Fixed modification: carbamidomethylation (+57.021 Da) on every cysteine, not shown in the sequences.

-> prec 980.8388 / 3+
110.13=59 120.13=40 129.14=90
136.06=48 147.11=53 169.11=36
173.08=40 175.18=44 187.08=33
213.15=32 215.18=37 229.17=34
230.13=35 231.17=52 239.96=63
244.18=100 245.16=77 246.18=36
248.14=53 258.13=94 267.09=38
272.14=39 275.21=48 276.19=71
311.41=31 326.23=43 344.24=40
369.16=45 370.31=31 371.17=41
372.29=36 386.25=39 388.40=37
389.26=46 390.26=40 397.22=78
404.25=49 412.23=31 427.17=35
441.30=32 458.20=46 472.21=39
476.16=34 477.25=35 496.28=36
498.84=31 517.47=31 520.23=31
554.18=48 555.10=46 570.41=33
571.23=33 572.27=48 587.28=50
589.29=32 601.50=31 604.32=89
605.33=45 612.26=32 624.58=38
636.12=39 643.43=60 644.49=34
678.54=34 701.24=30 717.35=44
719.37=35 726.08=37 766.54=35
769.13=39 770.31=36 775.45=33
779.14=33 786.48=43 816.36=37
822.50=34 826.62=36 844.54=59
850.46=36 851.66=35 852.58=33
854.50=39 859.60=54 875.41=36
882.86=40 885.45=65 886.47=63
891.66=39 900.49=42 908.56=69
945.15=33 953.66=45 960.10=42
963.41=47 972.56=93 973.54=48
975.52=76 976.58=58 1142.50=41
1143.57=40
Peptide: QFLSLM[Oxidation]EKPDVDHIEGLSPAISIEQK
Est. probability: 99%
Alternative assignments: -
PTMs: oxidation on M6 | Formula: C130H210N32O43S | Precursor error: -0.2 ppm | Neutral mass: 2939.495 Da | Residues the ladder does not order: Q1-F2, M6-E15, G16-L17, P19-A20, S22-I23
Identified fragments: 110.13: H immonium, 120.13: F immonium, 129.14: y1-H2O, 147.11: y1, 248.14: a2, 275.21: y2, 276.19: b2, 389.26: b3, 404.25: y3, 476.16: b4, 589.29: b5, 604.32: y5, 605.33: y5 isotope, 717.35: y6, 885.45: y8, 972.56: y9, 973.54: y9 isotope, 1142.50: y11

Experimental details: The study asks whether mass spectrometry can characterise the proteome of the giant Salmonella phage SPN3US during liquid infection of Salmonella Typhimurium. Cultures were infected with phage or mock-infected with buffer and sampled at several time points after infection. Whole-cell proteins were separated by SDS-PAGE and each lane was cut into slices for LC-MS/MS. Conditions of this sample: organism: Salmonella enterica serovar Typhimurium; material: cells; medium: M9CA medium with glucose. Digested with trypsin. The spectra were recorded on Orbitrap Fusion Lumos. Low-resolution MS/MS; allow 0.5 m/z on fragment masses.